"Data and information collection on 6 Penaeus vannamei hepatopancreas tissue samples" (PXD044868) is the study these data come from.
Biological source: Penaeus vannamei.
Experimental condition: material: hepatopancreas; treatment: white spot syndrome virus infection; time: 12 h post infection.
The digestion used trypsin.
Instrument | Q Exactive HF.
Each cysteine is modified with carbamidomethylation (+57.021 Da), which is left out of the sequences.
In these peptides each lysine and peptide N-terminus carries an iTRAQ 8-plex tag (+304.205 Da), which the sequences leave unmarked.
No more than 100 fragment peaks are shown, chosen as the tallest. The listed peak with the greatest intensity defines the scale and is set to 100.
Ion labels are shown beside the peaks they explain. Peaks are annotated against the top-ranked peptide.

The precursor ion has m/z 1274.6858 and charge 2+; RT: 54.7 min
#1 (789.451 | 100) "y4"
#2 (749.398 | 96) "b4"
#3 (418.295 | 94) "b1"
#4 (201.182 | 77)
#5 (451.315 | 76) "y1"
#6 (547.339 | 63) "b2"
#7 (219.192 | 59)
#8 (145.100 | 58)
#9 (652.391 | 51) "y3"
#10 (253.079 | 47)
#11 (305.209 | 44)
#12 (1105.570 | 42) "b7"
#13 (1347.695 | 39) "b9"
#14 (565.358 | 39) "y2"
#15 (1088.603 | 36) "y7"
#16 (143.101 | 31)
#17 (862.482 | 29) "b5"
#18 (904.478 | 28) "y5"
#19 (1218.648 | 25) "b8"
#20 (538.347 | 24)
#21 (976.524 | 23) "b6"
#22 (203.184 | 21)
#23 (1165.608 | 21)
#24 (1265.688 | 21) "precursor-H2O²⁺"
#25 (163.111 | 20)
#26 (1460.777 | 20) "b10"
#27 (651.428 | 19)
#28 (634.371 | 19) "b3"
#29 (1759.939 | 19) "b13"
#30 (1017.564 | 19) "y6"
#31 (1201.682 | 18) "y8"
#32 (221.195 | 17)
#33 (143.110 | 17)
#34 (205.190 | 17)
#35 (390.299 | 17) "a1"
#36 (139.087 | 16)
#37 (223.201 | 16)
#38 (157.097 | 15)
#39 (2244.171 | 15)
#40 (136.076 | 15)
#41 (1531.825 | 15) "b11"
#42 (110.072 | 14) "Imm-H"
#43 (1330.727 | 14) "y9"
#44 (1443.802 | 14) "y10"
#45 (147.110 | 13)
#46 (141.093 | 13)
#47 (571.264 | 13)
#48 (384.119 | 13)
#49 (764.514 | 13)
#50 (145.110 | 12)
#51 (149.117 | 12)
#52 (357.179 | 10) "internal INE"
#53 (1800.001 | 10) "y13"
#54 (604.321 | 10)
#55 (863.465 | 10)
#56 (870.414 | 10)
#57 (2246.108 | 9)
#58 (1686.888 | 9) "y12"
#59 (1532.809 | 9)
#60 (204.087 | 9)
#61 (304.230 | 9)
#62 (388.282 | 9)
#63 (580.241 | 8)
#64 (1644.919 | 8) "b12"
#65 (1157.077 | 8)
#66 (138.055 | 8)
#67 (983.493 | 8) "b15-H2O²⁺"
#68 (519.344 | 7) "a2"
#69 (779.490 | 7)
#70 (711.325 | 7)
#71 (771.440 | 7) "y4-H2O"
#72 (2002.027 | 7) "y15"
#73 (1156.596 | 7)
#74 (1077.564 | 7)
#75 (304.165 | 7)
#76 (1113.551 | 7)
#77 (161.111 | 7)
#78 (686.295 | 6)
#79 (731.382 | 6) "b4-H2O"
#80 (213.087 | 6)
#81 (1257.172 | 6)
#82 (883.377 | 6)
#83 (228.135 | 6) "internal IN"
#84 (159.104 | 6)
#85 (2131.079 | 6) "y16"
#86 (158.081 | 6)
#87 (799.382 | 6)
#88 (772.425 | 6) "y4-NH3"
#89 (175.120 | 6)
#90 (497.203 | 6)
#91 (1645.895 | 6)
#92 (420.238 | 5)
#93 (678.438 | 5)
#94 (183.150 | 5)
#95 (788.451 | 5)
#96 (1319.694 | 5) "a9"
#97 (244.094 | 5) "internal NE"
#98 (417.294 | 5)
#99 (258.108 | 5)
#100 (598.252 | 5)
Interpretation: LESDINELEIALDHSNK [0.99]
Precursor error: -2.8 ppm | Share of listed intensity explained: 54% | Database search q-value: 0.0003